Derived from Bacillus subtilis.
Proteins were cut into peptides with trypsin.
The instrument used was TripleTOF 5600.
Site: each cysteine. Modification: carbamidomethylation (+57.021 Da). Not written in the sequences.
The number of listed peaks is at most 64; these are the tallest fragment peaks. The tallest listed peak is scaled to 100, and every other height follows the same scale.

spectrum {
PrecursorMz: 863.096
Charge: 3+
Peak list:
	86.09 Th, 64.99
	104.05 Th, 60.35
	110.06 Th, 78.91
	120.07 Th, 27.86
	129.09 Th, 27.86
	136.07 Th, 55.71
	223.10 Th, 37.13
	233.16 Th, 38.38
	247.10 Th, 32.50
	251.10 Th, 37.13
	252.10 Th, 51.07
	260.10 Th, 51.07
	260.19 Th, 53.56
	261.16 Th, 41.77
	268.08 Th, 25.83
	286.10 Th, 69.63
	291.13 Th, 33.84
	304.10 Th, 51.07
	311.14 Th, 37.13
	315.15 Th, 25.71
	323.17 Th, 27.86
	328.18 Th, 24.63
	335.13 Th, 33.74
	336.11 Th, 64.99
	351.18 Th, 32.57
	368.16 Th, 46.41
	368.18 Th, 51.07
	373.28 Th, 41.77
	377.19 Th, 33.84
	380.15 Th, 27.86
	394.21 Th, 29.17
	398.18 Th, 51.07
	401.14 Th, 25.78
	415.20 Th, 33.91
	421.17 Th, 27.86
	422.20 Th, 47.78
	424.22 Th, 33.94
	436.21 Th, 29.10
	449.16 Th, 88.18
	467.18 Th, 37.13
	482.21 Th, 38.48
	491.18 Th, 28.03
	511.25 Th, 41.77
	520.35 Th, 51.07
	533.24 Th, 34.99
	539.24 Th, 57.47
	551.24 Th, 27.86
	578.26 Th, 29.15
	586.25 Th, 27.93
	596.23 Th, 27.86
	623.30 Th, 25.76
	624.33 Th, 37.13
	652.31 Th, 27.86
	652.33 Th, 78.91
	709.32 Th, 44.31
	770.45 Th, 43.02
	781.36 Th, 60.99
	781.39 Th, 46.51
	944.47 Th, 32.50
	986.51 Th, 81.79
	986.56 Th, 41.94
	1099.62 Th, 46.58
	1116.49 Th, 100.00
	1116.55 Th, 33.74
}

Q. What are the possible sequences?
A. MVHNGIEYGDMQLISESYFILK
ID confidence: 0.99

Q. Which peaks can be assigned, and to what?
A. 260.19 -> y2, 373.28 -> y3, 520.35 -> y4, 770.45 -> y6, 986.51 -> y8, 1099.62 -> y9, 368.18 -> b3, 482.21 -> b4, 539.24 -> b5, 652.33 -> b6, 781.36 -> b7, 1116.49 -> b10, 511.25 -> a5, 351.18 -> int VHN, 380.15 -> int ESY, 424.22 -> int YFI

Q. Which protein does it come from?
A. 6-phosphogluconate dehydrogenase, NADP(+)-dependent, decarboxylating (gndA, P80859), residues 183 to 204.

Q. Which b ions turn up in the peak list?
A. b3, b4, b5, b6, b7 and b10.

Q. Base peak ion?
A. That peak, m/z 1116.49, is b10: the first 10 residues (MVHNGIEYGD), charge 1+.

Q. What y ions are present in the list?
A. y2, y3, y4, y6, y8 and y9.